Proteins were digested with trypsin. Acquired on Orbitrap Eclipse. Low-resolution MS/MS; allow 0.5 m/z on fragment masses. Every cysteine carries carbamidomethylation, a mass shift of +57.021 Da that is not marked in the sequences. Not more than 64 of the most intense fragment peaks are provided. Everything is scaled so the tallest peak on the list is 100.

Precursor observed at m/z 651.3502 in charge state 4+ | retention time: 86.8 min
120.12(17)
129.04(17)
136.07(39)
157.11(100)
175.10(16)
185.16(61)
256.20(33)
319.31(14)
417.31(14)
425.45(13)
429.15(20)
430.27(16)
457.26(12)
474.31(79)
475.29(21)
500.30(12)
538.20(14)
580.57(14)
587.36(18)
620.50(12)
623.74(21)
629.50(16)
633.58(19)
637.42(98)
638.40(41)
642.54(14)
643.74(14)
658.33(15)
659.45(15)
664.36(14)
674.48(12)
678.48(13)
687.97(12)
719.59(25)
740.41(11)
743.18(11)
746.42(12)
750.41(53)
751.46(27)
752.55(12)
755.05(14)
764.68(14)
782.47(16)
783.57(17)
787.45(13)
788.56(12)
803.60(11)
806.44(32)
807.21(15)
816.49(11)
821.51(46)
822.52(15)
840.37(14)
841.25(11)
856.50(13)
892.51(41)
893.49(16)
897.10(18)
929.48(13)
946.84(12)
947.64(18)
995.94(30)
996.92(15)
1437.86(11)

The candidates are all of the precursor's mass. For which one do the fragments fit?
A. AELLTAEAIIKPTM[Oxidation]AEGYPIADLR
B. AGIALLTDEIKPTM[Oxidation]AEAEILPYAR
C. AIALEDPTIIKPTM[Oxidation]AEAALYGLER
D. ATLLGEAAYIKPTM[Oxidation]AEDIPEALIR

(C)
The number of matched b and y ions is 3 for A, 5 for B, 19 for C and 4 for D.

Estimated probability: 0.99
Fragment assignments:
a2 or y1-H2O: 157.11
y5: 637.42
y4: 474.31
b2: 185.16
y6: 750.41
y7: 821.51
y5 isotope: 638.40
y8: 892.51
imm. Y: 136.07
b3: 256.20
y18++: 995.94
y6 isotope: 751.46
y13++: 719.59
y4 isotope: 475.29
y14++: 783.57
y1: 175.10
b15-H2O++: 782.47
y8 isotope: 893.49
y7 isotope: 822.52
y18+++: 664.36
y3: 417.31
y5++: 319.31
y15++: 840.37
y11++: 620.50
y4-NH3: 457.26
y13: 1437.86